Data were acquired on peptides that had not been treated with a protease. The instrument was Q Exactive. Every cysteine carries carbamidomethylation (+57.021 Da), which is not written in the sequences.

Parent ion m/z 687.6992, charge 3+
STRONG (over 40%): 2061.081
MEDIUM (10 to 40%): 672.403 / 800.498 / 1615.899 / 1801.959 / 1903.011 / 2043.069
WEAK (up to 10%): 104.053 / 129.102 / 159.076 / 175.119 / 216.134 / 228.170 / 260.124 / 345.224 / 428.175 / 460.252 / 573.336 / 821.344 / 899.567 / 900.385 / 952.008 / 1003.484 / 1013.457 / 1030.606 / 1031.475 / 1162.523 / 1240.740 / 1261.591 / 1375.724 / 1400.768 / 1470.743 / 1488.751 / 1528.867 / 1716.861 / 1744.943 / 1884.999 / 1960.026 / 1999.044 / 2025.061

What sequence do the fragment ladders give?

Precursor record: m/z 687.6992 | charge 3+ | neutral mass 2060.076 Da.

Starting from water plus a proton (19.018), the y series reads from the C-terminus:
y1 175.119: +156.101 = R
y3 345.224: +170.105 = a mass that would fit A + V, or G + L/I
y4 460.252: +115.028 = D
y5 573.336: +113.084 = L/I
y6 672.403: +99.067 = V
y7 800.498: +128.095 = K
y8 899.567: +99.069 = V
y9 1030.606: +131.039 = M
y11 1240.740: +210.134 = a mass that would fit L/I + P
y12 1400.768: +160.028 = C(+57.02)
y13 1528.867: +128.099 = K
y14 1615.899: +87.032 = S
y15 1744.943: +129.044 = E
y16 1801.959: +57.016 = G
y17 1903.011: +101.052 = T
y18 1960.026: +57.015 = G
Final y -> MH+: 101.06 = T

Take a proton (1.007) as the start and read the b series from the N-terminus:
b2 159.076: +158.069 = a mass that would fit A + S, or G + T
b3 260.124: +101.048 = T
b? 821.344: +561.220 = a gap (residues unknown)
b? 1031.475: +210.131 = a mass that would fit L/I + P
b? 1162.523: +131.048 = M
b? 1261.591: +99.068 = V
b? 1488.751: +227.160 = a mass that would fit K + V
b? 1716.861: +228.110 = a mass that would fit D + L/I, or E + V, or M + P
Whole peptide (MH+, less water) minus the last b ion: 326.21 = a gap (residues unknown)

Putting the steps together: TGTGESKC{210.131}MVKVLD{170.105}R. This is not a full sequence. L is written for L/I.

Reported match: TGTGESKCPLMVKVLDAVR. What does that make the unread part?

210.131 = PL (calculated 210.137)
170.105 = AV (calculated 170.106)
Peptide mass: 2060.076 Da (calculated).

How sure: very strong
Labelled peaks: 2061.08 p; 800.50 y7; 672.40 y6; 1801.96 y16; 1903.01 y17; 1615.90 y14; 899.57 y8; 573.34 y5; 1240.74 y11; 1960.03 y18; 1400.77 y12; 345.22 y3; 1162.52 b11; 1030.61 y9; 1261.59 b12; 1885.00 y17-H2O; 1488.75 b14; 1003.48 a10; 159.08 b2; 1031.48 b10; 1528.87 y13; 821.34 b8; 460.25 y4; 1744.94 y15; 175.12 y1; 1716.86 b16; 952.01 y17^2; 228.17 internal VK; 260.12 b3; 1470.74 b14-H2O; 104.05 imm(M); 216.13 internal SK; 428.18 b5-H2O; 900.39 b9-H2O